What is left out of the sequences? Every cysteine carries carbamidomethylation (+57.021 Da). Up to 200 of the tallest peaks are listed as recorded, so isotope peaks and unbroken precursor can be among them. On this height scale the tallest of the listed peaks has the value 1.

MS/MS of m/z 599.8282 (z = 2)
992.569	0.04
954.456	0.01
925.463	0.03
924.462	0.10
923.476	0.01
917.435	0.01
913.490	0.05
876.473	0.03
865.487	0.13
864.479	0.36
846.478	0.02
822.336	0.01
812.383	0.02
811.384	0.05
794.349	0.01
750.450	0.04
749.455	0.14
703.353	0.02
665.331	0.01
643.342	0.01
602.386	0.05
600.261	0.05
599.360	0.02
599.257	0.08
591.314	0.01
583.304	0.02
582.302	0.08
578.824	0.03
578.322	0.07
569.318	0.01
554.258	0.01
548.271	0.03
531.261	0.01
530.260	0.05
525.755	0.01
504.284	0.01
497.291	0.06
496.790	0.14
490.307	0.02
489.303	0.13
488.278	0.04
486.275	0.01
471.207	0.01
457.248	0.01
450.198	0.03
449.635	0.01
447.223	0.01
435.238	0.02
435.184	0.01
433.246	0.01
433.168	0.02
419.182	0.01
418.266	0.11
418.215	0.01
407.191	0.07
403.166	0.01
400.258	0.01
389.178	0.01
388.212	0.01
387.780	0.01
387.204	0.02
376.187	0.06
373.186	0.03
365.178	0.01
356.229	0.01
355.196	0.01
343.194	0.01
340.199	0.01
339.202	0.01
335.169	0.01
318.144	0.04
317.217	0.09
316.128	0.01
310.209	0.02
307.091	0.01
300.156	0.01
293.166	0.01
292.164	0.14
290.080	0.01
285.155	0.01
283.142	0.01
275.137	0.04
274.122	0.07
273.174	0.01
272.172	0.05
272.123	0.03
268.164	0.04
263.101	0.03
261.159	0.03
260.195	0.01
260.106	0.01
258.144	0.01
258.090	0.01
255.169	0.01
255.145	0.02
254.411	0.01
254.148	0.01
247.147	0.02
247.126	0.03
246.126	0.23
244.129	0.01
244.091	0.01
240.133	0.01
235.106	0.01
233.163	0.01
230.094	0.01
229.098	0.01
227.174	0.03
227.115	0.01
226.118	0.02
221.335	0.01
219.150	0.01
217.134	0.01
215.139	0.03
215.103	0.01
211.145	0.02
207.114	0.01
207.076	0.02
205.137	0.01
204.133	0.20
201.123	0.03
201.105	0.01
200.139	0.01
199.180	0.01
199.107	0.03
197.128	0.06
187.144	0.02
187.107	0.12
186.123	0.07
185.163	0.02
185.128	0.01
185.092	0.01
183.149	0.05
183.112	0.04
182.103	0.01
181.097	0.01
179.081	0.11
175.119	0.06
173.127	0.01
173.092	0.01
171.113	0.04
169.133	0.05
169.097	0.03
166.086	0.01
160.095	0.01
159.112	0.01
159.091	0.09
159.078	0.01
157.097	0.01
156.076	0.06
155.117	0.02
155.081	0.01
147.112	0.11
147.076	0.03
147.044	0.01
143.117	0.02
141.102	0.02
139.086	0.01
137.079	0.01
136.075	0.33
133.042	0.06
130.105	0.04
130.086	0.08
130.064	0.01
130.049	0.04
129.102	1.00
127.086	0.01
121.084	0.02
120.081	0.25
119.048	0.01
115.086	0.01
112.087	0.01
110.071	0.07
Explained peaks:
* 147.112 = y1
* 204.133 = y2
* 317.217 = y3
* 418.266 = y4
* 489.303 = y5
* 602.386 = y6
* 749.455 = y7
* 864.479 = y8
* 992.569 = y9
* 496.790 = y9^2+
* 207.076 = b1
* 335.169 = b2
* 450.198 = b3
* 129.102 = y1-H2O
* 130.086 = y1-NH3
* 186.123 = y2-H2O
* 187.107 = y2-NH3
* 400.258 = y4-H2O
* 488.278 = y9-NH3^2+
* 318.144 = b2-NH3
* 433.168 = b3-NH3
* 179.081 = a1
* 591.314 = parent-NH3^2+
* 376.187 = internal DFI
* 433.246 = internal FIAT
* 447.223 = internal DFIA
* 504.284 = internal KDFI
* 120.081 = Imm-F
* 136.075 = Imm-Y
* 121.084 = Imm-F M+1
* 137.079 = Imm-Y M+1
* 205.137 = y2 M+1
* 490.307 = y5 M+1
* 497.291 = y9^2+ M+1
* 865.487 = y8 M+1
Matches:
#1 [Carbamyl]-YKDFIATLGK (0.99)
Modified residues: carbamylation on the N-terminus
Calculated mass: 1197.6394 Da
Error: +2.1 ppm
Share of listed intensity explained: 53%
Backbone bonds with an ion: 9 of 9
From protein: Prostatic acid phosphatase (ACP3, P15309)
Residues: 184-193
Precursor neutral mass: 1197.642 Da
Order taken from the database: none

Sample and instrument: Source organism: Homo sapiens. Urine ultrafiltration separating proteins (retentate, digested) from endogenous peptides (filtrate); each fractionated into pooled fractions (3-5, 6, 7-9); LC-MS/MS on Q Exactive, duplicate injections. Conditions of this sample: material: urine; clinical group: healthy; extract: protein fraction (ultrafiltration retentate, digested); fraction: fraction 3-5; method: LC-MS/MS, Q Exactive. The spectra were recorded with HCD fragmentation.